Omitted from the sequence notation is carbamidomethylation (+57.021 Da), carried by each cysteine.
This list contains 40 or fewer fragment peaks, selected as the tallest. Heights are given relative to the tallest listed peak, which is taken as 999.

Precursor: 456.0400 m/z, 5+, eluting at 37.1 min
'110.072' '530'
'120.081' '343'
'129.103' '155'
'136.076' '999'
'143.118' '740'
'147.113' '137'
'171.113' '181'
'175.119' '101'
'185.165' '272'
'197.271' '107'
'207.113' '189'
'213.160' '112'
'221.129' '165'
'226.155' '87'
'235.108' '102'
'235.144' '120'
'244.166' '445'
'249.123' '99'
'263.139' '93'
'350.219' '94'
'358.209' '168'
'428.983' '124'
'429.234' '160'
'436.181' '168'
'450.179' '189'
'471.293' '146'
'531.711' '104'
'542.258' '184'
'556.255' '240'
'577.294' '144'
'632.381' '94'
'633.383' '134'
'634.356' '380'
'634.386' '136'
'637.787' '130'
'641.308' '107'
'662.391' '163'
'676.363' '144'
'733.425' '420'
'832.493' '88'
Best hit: AVLVHSGDNHGGHYVVYLNPK (probable)
Calculated monoisotopic mass: 2275.1498 Da
Explained intensity: 62%
From protein: Ubiquitin carboxyl-terminal hydrolase 7 (USP7, Q93009)
Protein's organism: Homo sapiens
Stretches of unproven order: A1-V2, L3-H13
Ions assigned:
| m/z | ion |
|---|---|
| 110.072 | imm(H) |
| 129.103 | y1-H2O |
| 136.076 | imm(Y) |
| 143.118 | a2 |
| 147.113 | y1 |
| 171.113 | b2 |
| 185.165 | VL-CO internal |
| 213.160 | VL internal |
| 226.155 | y2-H2O |
| 235.144 | YV-CO internal |
| 244.166 | y2 |
| 263.139 | YV internal |
| 350.219 | LVH internal |
| 358.209 | y3 |
| 471.293 | y4 |
| 634.356 | y5 |
| 641.308 | b13(2+) |
| 733.425 | y6 |
| 832.493 | y7 |

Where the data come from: The biological source of the sample is Homo sapiens. Sample conditions: strain: HEK293; material: cells; fraction: 03. MS2 fragmentation method: HCD.